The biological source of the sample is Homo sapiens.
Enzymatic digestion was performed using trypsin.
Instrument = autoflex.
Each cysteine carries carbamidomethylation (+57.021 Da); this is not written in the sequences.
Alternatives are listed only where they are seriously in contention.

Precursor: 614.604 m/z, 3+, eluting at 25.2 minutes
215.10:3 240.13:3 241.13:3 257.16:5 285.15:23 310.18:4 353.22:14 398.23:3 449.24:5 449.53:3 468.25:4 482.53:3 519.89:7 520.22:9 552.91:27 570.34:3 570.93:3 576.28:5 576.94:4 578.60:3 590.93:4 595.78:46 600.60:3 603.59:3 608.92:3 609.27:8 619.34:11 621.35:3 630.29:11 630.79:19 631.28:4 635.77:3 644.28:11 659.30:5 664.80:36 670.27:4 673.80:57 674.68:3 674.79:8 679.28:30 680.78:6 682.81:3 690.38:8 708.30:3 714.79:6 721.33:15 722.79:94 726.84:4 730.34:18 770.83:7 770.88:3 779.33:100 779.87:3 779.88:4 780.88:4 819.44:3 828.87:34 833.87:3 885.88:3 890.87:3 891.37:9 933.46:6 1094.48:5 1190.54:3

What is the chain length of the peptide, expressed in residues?
A total of 16 residues.

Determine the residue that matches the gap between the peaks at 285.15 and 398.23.
The gap comes to 113.08. The residue that fits is leucine or isoleucine (L/I), residue mass 113.08.

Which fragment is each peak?
a(3) = 257.16, b(3) = 285.15, y(5)^2 = 310.18, b(4) = 398.23, y(3) = 449.24, b(5)-NH3 = 468.25, y(13)^3 = 519.89, y(14)^3 = 552.91, y(15)^3 = 590.93, y(10)^2 = 595.78, y(5) = 619.34, y(11)-H3PO4^2 = 630.29, y(11)-H2O^2 = 670.27, y(12)-H3PO4^2 = 673.80, y(11)^2 = 679.28, y(6) = 690.38, y(12)^2 = 722.79, y(13)-H3PO4^2 = 730.34, y(13)^2 = 779.33, y(14)-H3PO4^2 = 779.88, y(14)^2 = 828.87, y(15)^2 = 885.88, y(8) = 933.46, y(10) = 1190.54

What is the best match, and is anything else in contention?
ANVLSS[Phospho]PCDQAGLHHR, secure